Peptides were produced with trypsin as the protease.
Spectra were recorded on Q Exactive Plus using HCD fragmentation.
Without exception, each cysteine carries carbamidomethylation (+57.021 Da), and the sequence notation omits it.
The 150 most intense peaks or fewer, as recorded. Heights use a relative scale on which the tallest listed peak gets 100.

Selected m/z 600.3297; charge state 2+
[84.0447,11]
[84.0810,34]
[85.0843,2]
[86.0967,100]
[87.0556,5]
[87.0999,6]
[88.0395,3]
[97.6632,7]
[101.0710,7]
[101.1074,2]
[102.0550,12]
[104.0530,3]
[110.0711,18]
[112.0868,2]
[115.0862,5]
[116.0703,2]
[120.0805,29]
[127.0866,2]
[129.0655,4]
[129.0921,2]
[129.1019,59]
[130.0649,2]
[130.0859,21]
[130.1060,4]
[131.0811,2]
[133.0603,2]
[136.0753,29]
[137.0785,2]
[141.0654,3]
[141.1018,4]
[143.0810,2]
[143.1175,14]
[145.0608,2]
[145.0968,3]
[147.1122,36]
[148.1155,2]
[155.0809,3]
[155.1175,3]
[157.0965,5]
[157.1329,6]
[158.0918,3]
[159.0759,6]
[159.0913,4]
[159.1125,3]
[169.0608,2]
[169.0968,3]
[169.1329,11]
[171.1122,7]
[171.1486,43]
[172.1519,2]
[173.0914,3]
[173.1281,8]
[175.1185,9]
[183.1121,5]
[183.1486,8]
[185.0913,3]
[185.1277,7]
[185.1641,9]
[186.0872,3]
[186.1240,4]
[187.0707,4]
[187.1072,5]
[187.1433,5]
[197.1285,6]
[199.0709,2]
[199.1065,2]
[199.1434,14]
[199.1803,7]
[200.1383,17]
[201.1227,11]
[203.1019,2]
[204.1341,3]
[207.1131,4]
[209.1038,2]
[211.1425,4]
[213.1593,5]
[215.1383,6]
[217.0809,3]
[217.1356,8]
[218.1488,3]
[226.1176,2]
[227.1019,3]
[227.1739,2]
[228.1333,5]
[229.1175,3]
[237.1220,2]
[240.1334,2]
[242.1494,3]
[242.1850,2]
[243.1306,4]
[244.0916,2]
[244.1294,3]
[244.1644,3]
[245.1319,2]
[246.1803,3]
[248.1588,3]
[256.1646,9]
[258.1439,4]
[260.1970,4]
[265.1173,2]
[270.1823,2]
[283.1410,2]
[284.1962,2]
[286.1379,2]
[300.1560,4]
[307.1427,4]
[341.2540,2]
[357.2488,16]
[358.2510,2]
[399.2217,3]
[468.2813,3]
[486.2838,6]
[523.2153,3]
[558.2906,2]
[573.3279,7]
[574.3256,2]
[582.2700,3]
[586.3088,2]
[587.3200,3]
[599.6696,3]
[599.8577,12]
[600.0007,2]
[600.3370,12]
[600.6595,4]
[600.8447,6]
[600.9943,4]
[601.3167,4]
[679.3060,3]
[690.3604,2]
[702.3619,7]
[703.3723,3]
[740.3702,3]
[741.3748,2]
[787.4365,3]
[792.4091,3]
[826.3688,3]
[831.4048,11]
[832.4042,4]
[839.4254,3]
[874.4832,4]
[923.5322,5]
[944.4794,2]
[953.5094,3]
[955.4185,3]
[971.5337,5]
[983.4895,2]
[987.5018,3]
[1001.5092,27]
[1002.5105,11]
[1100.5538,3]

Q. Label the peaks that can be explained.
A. y_1 (147.1122), y_2 (260.1970), y_3 (357.2488), y_6 (702.3619), y_7 (831.4048), y_8 (944.4794), y_9 (1001.5092), b_2 (199.1434), b_3 (256.1646), y_1-H2O (129.1019), y_1-NH3 (130.0859), y_2-H2O (242.1850), y_4-H2O (468.2813), y_9-H2O (983.4895), a_2 (171.1486), internal VGL (270.1823), internal GLQ[Deamidated] (300.1560), internal VGLQ[Deamidated] (399.2217), E-H2O immonium (84.0447), K-NH3 immonium (84.0810), L/I immonium (86.0967), D immonium (88.0395), K immonium (101.1074), E immonium (102.0550), K-NH3 immonium iso1 (85.0843), L/I immonium iso1 (87.0999), y_1-H2O iso1 (130.1060), y_1 iso1 (148.1155), a_2 iso1 (172.1519), y_3 iso1 (358.2510), y_7 iso1 (832.4042), y_9 iso1 (1002.5105)

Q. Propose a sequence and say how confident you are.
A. VVGLQ[Deamidated]TDEPLK
Confidence: 99%

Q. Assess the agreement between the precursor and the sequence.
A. The calculated m/z comes out at 600.3295, for an error of +0.3 ppm.

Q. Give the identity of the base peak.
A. m/z 86.0967 is labelled L/I immonium, which refers to the immonium ion of leucine or isoleucine.

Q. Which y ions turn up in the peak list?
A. y1, y2, y3, y6, y7, y8 and y9.